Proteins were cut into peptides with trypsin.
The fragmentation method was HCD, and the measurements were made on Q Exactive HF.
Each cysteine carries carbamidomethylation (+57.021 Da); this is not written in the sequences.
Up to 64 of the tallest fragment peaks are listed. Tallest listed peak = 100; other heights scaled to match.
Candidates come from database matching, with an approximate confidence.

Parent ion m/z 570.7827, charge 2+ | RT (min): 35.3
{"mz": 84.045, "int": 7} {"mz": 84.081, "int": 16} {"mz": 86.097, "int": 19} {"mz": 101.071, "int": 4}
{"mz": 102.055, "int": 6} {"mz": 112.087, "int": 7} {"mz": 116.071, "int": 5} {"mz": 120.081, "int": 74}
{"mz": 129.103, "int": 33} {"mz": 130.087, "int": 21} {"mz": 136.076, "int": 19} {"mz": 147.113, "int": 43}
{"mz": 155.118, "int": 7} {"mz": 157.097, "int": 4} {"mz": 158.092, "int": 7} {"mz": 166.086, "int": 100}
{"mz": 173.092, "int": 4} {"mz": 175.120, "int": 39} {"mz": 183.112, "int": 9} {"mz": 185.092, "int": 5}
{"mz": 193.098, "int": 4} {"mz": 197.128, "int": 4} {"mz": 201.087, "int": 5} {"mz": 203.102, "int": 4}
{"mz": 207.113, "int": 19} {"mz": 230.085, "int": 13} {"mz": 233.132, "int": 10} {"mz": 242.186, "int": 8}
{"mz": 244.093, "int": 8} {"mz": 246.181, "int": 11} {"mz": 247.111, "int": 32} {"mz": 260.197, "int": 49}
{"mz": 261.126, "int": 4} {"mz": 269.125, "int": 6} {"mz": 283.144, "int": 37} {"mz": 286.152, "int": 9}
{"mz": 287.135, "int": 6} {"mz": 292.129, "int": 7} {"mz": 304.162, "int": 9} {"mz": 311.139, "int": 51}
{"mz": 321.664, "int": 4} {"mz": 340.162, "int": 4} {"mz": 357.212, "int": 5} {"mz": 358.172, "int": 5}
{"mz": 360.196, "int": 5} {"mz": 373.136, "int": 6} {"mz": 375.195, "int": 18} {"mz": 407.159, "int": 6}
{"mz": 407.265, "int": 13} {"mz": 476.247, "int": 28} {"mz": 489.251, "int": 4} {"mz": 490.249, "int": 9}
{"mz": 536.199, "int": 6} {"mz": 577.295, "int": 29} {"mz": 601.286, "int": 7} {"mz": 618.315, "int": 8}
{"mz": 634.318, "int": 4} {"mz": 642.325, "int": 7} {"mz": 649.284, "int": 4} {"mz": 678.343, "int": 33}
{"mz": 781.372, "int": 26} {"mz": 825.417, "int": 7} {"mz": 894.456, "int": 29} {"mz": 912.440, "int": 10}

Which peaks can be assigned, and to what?
147.113 (y1 +K), 246.181 (y2 +V), 490.249 (y4 +DE), 618.315 (y5 +Q), 781.372 (y6 +Y), 894.456 (y7 +I), 247.111 (b2 +VM[Oxidation]), 360.196 (b3 +I), 129.103 (y1-H2O), 130.087 (y1-NH3), 357.212 (y3-H2O), 601.286 (y5-NH3), 183.112 (b2-CH4SO), 373.136 (int QDE), 407.159 (int YQD), 536.199 (int YQDE), 84.045 (Imm-E-H2O), 84.081 (Imm-K-NH3), 86.097 (Imm-L/I), 101.071 (Imm-Q), 102.055 (Imm-E), 136.076 (Imm-Y)

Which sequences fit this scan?
1) VM[Oxidation]IYQDEVK (0.99)

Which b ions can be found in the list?
b2 and b3.

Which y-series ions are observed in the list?
y1, y2, y4, y5, y6 and y7.